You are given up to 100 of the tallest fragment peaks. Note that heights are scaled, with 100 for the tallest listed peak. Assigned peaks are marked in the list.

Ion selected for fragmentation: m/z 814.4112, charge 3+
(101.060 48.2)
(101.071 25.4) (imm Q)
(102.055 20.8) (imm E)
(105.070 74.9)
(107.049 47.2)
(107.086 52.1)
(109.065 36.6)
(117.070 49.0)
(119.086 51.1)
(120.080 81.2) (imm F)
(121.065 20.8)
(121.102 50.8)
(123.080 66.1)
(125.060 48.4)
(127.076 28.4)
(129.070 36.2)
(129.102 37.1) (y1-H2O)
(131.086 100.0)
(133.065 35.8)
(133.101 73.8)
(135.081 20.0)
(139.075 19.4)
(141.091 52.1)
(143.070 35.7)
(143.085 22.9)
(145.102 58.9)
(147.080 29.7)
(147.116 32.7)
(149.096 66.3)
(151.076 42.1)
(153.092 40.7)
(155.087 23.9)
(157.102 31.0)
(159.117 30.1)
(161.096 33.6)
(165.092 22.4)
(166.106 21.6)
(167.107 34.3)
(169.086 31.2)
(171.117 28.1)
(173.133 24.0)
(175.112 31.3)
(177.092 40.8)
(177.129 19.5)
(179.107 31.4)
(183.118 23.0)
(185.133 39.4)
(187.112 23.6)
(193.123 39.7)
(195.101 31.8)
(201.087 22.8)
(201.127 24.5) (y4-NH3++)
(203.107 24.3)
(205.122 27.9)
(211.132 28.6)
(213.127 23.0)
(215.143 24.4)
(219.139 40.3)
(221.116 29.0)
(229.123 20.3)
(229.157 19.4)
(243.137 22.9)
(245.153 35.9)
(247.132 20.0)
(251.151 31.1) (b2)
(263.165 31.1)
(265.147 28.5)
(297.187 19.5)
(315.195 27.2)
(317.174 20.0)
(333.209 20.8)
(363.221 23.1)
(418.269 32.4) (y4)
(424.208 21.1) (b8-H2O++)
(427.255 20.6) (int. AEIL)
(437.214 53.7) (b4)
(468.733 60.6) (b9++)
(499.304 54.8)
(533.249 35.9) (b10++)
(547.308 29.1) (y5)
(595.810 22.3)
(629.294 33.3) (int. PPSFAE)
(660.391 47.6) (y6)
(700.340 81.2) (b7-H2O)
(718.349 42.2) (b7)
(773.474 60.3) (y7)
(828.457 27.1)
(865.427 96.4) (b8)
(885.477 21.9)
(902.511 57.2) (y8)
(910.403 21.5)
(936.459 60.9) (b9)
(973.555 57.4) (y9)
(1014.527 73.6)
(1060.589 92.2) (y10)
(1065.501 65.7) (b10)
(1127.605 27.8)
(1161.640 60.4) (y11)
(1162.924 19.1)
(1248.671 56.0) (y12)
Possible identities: {"IHADPPSFAEQSTSAEILETGIK": "99%"}
PTMs: none
Molecular formula: C107H169N27O38
Intensity explained: 33%
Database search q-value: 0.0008
Specificity: one end was not made by the enzyme

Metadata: The sample comes from Saccharomyces cerevisiae. The sample: material: mitochondria. Cleavage enzyme: trypsin. What were the spectra measured on? Orbitrap Exploris 480.